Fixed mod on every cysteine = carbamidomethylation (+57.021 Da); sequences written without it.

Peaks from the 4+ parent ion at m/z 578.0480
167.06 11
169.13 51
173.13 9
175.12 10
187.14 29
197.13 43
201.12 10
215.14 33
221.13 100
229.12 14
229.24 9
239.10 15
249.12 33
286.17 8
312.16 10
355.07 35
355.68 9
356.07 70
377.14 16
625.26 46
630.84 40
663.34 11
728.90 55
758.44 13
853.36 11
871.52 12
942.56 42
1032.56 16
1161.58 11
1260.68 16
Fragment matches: y9 (1032.56), y11 +VE (1260.68), y11^2 (630.84), y13^2 +PV (728.90), b2 +TF (249.12), b5 +FDN (625.26), b7 +ID (853.36), a2 (221.13), int PV-CO (169.13), int PV (197.13), int ID-CO (201.12), int ID (229.12), int DPV (312.16), int FDN (377.14)
Ranked matches:
1. TFFDNIDPVVEGVEKQESKK, strong, 90%
Elemental formula: C103H161N25O35
Calculated mass: 2308.1587 Da
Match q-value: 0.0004
Organism: Caenorhabditis elegans
Neutral mass: 2308.163 Da

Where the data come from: The origin of the sample is Caenorhabditis elegans. The sample: material: whole animals, neuronal proteins labelled by TurboID; genotype: pkc-1(nj3) loss of function; pan-neuronal TurboID; time: young adult; extract: streptavidin-enriched proteins, total peptides. Proteins were cut into peptides with trypsin. The spectra come from Q Exactive HF, and fragmentation was by HCD.